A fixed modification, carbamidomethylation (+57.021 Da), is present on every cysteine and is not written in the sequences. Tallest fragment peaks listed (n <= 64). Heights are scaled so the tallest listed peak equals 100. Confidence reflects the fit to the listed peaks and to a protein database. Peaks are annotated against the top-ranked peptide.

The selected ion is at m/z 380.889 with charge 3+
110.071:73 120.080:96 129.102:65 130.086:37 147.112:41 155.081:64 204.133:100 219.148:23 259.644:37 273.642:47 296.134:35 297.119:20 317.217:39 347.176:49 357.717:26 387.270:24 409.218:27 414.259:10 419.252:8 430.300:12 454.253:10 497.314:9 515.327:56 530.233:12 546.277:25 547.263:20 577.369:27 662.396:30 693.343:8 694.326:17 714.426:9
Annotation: 147.112 -> y1 | 204.133 -> y2 | 317.217 -> y3 | 430.300 -> y4 | 577.369 -> y5 | 714.426 -> y6 | 357.717 -> y6++ | 414.259 -> y7++ | 129.102 -> y1-H2O | 130.086 -> y1-NH3 | 296.134 -> b3-H2O | 297.119 -> b3-NH3 | 409.218 -> b4-H2O | 546.277 -> b5-H2O | 547.263 -> b5-NH3 | 273.642 -> b5-H2O++ | 693.343 -> b6-H2O | 694.326 -> b6-NH3 | 347.176 -> b6-H2O++ | 110.071 -> imm(H) | 120.080 -> imm(F)
Proposed sequence: QANLHFIIGK (0.99)
PTMs: none | Chemical formula: C53H85N15O13 | Intensity explained: 74% | Measured neutral mass: 1139.645 Da

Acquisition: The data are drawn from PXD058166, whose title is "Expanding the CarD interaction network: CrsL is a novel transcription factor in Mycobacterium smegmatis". This one is from Mycolicibacterium smegmatis. The sample: material: cells; genotype: CarD-FLAG; treatment: anhydrotetracycline induction; dose: 1 ng/mL anhydrotetracycline; time: exponential phase (6 h); medium: Middlebrook 7H9 with 0.2% glycerol and 0.05% Tween 80; extract: anti-FLAG immunoprecipitation eluate. Digestion enzyme: trypsin. Spectra were recorded on Orbitrap Fusion Lumos using HCD fragmentation.